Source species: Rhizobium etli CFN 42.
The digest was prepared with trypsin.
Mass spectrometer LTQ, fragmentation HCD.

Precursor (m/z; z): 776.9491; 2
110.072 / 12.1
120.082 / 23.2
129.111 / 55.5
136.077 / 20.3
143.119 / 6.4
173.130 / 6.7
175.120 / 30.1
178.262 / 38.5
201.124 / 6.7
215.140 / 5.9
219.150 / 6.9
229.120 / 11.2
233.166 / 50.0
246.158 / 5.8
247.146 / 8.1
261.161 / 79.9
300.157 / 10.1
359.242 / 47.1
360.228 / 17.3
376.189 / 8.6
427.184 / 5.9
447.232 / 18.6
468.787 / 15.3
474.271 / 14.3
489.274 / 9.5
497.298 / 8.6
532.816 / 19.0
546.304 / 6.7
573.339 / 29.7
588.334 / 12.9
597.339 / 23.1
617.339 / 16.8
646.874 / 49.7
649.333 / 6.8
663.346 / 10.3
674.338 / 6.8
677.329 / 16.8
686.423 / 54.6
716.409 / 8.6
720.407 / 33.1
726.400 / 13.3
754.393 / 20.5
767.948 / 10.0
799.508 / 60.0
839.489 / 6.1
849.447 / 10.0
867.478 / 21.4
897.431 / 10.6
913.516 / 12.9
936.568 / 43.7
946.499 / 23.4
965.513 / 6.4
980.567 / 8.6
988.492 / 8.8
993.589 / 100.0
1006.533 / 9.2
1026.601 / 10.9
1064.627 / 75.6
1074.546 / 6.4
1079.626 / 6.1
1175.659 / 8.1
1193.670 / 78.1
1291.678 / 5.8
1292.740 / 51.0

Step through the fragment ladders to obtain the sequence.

Charge 2+ and m/z 776.9491 put the neutral mass of the precursor at 1551.884 Da.

y series, read from the C-terminus, starting from water plus a proton (19.018):
y1 175.120: +156.102 = R
y2 246.158: +71.038 = A
y3 359.242: +113.084 = L/I
y4 474.271: +115.029 = D
y5 573.339: +99.068 = V
y6 686.423: +113.084 = L/I
y7 799.508: +113.085 = L/I
y8 936.568: +137.060 = H
y9 993.589: +57.021 = G
y10 1064.627: +71.038 = A
y11 1193.670: +129.043 = E
y12 1292.740: +99.070 = V
Intact peptide (MH+) less the final y ion: 260.15 = a gap that could be F + L/I

b series, read from the N-terminus, beginning at a proton (1.007):
b2 261.161: +260.154 = a gap that could be F + L/I
b3 360.228: +99.067 = V
b4 489.274: +129.046 = E
b ion 617.339: +128.065 = a gap that could be Q, or A + G
b ion 754.393: +137.054 = H
b ion 867.478: +113.085 = L/I
b ion 980.567: +113.089 = L/I
b ion 1079.626: +99.059 = V

Putting the steps together: (260.154 Da)VEAGHLLVDLAR. This is not a full sequence. Leu and Ile weigh the same, so both are written L.

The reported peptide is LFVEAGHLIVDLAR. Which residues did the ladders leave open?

- LF: calculated 260.152, observed 260.154
Total: 1551.877 Da calculated, 1551.884 Da from the precursor.

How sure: 99%
Peaks accounted for: y1 at 175.120; y2 at 246.158; y3 at 359.242; y4 at 474.271; y5 at 573.339; y6 at 686.423; y7 at 799.508; y8 at 936.568; y8++ at 468.787; y9 at 993.589; y9++ at 497.298; y10 at 1064.627; y10++ at 532.816; y11 at 1193.670; y11++ at 597.339; y12 at 1292.740; y12++ at 646.874; y13++ at 720.407; b2 at 261.161; b3 at 360.228; b4 at 489.274; b6 at 617.339; b7 at 754.393; b8 at 867.478; b9 at 980.567; b10 at 1079.626; y11-H2O at 1175.659; y11-H2O++ at 588.334; a2 at 233.166; a7 at 726.400; prec-H2O++ at 767.948; internal VE-CO at 201.124; internal FV-CO at 219.150; internal VE at 229.120; internal FV at 247.146; internal VEA at 300.157; internal FVE at 376.189; immonium H at 110.072; immonium F at 120.082